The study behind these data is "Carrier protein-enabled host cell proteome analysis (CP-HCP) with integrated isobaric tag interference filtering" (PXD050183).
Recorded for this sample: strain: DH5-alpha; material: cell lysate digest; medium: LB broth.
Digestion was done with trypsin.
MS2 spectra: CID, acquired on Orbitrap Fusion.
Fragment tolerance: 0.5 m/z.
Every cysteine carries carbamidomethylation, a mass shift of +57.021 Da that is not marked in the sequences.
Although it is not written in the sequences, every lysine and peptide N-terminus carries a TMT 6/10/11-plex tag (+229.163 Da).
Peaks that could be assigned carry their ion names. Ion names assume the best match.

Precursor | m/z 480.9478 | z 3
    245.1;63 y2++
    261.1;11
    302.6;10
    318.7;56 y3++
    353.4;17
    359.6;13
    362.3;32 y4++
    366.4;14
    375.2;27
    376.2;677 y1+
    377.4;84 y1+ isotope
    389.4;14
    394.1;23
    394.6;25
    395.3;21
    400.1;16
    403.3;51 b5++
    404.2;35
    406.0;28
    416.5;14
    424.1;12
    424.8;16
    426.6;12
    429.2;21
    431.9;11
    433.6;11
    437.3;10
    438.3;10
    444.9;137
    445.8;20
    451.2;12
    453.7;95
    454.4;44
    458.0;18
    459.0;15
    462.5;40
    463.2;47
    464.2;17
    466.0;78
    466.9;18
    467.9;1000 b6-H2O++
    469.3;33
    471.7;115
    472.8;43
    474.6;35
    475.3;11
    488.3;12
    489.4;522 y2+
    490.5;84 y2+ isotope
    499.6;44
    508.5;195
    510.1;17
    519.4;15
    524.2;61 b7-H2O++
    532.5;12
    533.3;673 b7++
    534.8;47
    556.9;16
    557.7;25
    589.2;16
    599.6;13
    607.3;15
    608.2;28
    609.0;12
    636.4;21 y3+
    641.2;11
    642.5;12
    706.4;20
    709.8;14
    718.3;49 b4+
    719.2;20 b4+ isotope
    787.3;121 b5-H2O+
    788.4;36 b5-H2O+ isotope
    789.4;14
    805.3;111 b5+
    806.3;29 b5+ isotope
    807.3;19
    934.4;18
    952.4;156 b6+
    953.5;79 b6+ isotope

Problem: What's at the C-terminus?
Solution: Lysine, i.e. K.

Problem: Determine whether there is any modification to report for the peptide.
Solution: Modifications to report: none.

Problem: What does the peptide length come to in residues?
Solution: Residue count: 8.

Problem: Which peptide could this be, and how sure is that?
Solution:
* EVMESFIK (0.99)

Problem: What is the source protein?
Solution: Galactofuranose-binding protein YtfQ (ytfQ, P39325), residues 198 to 205.